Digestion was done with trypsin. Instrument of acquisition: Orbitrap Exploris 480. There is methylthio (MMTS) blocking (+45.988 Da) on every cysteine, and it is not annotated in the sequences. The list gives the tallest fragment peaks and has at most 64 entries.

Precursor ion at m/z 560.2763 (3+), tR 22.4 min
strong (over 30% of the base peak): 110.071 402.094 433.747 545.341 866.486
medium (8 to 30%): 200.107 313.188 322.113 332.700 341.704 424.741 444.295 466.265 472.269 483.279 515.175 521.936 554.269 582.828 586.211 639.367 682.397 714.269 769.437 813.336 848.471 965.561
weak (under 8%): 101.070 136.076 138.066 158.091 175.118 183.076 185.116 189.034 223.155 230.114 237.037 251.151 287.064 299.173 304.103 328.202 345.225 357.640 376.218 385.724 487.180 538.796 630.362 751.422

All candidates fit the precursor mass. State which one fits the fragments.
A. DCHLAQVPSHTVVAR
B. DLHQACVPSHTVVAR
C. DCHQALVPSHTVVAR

Choice A, DCHLAQVPSHTVVAR.

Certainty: high
Peak identities: 101.070: Q immonium; 110.071: H immonium; 158.091: y1-NH3+; 175.118: y1+; 223.155: int(HL-CO); 237.037: a2+; 251.151: int(HL); 287.064: int(CH); 299.173: int(AQV); 313.188: int(LAQ); 328.202: y3-NH3+; 332.700: y6-H2O++; 341.704: y6++; 345.225: y3+; 357.640: b6++; 376.218: y7-H2O++; 402.094: b3+; 424.741: y8-H2O++; 433.747: y8++; 444.295: y4+; 472.269: y13+++; 483.279: y9++; 487.180: a4+; 515.175: b4+; 521.936: y14+++; 538.796: y10-NH3++; 545.341: y5+; 554.269: p-H2O+++; 582.828: y11++; 586.211: b5+; 630.362: y12-H2O++; 639.367: y12++; 682.397: y6+; 714.269: b6+; 751.422: y7-H2O+; 769.437: y7+; 813.336: b7+; 848.471: y8-H2O+; 866.486: y8+; 965.561: y9+